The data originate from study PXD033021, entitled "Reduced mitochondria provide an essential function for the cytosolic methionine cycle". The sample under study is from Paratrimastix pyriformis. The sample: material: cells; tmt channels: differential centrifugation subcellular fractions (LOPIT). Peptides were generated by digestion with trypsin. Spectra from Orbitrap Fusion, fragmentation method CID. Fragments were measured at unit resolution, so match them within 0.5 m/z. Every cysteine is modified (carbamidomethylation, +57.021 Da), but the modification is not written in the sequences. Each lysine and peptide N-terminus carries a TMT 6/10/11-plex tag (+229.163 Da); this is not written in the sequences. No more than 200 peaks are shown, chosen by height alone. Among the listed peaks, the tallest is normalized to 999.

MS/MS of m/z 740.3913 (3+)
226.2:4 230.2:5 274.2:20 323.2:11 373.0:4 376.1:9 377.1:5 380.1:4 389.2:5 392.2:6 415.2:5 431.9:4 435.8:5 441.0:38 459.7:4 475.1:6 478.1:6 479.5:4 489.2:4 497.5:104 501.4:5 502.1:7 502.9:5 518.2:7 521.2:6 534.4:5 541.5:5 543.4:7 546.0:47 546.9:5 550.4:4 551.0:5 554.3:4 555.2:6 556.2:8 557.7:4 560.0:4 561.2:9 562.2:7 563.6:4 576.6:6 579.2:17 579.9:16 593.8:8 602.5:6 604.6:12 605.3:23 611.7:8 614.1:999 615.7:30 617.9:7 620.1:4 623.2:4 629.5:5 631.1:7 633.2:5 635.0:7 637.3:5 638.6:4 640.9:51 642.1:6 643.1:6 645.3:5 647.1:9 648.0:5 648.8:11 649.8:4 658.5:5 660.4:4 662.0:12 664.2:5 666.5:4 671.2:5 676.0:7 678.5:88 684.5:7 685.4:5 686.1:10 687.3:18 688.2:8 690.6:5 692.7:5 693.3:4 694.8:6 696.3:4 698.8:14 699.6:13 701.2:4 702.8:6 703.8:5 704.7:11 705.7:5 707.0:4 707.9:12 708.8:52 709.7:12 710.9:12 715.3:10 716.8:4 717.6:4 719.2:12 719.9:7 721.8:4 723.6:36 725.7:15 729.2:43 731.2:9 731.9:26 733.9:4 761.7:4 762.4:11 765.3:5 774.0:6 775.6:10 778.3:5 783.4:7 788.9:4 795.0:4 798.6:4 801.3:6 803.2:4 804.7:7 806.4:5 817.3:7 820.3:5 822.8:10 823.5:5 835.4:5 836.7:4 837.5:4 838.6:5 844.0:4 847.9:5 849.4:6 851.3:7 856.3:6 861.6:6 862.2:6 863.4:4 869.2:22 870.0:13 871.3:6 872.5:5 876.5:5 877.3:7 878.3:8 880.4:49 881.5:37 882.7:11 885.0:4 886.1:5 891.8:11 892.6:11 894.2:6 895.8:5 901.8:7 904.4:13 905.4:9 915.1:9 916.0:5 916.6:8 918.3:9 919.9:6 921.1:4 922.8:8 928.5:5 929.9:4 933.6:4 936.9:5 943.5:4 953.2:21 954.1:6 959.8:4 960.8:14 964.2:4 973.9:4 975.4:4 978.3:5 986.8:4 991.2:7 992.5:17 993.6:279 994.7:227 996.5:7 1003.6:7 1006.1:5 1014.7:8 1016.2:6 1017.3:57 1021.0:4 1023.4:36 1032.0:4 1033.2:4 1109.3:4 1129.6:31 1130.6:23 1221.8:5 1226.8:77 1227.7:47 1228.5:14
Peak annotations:
mz,ion
497.5,b7++
614.1,y11++
880.4,b6
993.6,b7
1129.6,y10
1130.6,y10 iso1
1226.8,y11
1227.7,y11 iso1
First choice: FTTPFGLPPQGSLEEDVR
Match confidence: 90%
PTMs: only the fixed ones | Elemental formula: C98[13C]4H156N23[15N]O31 | Monoisotopic mass: 2218.1473 Da | Mass error: +2.2 ppm | Bonds covered: 3 of 17 | Source protein: Uncharacterized protein (PAPYR_6161, A0ABQ8UHC3) | Protein positions: 142-159 | Protein's organism: Paratrimastix pyriformis | Order not shown by the fragments: F1-G6, P9-R18